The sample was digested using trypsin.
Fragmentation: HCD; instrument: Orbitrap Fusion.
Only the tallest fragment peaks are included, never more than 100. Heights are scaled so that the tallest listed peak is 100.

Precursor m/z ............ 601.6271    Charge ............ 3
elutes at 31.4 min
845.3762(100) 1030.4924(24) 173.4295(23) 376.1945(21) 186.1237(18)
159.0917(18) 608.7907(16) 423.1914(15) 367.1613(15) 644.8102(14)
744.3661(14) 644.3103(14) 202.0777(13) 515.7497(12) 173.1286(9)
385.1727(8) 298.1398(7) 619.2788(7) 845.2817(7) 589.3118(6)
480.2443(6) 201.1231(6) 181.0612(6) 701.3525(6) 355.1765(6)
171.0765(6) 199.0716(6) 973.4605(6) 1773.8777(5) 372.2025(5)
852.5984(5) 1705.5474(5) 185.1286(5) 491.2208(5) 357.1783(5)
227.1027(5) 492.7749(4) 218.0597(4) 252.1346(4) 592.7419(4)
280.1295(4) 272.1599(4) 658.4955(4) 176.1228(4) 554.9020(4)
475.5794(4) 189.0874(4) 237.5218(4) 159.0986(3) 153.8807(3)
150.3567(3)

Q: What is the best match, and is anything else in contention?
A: ESVSLAWGKPEQDGGSR
Confidence: 0.99

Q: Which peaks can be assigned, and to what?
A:
| m/z | ion |
|---|---|
| 845.3762 | y8 |
| 1030.4924 | y10 |
| 376.1945 | y4 |
| 186.1237 | GK internal |
| 159.0917 | immonium W |
| 608.7907 | y11++ |
| 423.1914 | y8++ |
| 644.8102 | y12++ M+1 |
| 744.3661 | y14++ |
| 644.3103 | y12++ |
| 515.7497 | y10++ |
| 173.1286 | SL-CO internal |
| 385.1727 | b4-H2O |
| 298.1398 | b3-H2O |
| 619.2788 | y6 |
| 201.1231 | SL internal |
| 199.0716 | b2-H2O |
| 372.2025 | WGK internal |
| 185.1286 | LA internal |
| 491.2208 | y5 |
| 227.1027 | PE internal |
| 272.1599 | SLA internal |
| 189.0874 | a2 |

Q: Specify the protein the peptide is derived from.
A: Titin isoform X1 (ttn.2, A0A1S3PNJ9, Salmo salar), residues 24836 to 24852; it is shared, with other genes numbering 1.

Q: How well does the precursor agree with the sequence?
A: The mass error is 0.0 ppm, as the calculated m/z is 601.6271.

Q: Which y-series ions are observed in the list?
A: y4, y5, y6, y8, y10, y11, y12 and y14.

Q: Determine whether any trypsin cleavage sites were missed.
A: Zero.